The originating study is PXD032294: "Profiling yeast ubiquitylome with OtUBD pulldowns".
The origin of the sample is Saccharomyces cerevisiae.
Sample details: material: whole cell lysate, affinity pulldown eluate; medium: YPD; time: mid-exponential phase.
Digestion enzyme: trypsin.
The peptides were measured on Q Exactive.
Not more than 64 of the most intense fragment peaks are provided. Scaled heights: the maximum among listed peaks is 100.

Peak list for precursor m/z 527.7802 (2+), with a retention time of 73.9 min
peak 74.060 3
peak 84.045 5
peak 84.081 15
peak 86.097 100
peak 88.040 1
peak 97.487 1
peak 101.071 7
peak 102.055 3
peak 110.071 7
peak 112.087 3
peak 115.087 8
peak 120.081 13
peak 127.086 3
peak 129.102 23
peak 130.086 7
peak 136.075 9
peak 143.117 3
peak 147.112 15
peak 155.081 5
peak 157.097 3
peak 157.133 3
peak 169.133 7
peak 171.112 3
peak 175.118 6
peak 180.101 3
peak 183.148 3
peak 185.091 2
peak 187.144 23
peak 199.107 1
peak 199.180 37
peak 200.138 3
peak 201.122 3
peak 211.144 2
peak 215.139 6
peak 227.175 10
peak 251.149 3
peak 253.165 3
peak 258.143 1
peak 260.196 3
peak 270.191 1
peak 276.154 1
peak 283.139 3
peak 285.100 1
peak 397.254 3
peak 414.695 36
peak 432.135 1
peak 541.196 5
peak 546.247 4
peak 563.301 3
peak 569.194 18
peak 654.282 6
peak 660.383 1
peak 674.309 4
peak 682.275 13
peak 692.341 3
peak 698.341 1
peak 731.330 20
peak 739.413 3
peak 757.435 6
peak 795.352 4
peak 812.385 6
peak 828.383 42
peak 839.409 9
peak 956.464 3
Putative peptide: ILPGQC[Methylthio]HIK, high
Modifications: methylthio (MMTS) blocking on C6
Molecular formula: C46H79N13O11S2
Explained intensity: 70%
Bonds covered: 7 of 8
Protein match: E3 ubiquitin-protein ligase RSP5 (RSP5, P39940)
Location: 450-458
Organism: Saccharomyces cerevisiae
Neutral mass: 1053.546 Da
Fragment matches:
ion	m/z
imm(L/I)	86.097
y7	828.383
a2	199.180
y7²⁺	414.695
y1-H2O	129.102
y6	731.330
internal-PGQC[Methylthio]H	569.194
y1	147.112
imm(K-NH3)	84.081
internal-PGQC[Methylthio]HI	682.275
b2	227.175
imm(Q)	101.071
imm(H)	110.071
y1-NH3	130.086
imm(Q-NH3)	84.045
internal-PG	155.081
y4	546.247
y5	674.309
internal-HI	251.149
y2	260.196
internal-PG-CO	127.086
y3	397.254
internal-LP-CO	183.148
internal-PGQ	283.139
internal-LP	211.144
internal-PGQC[Methylthio]	432.135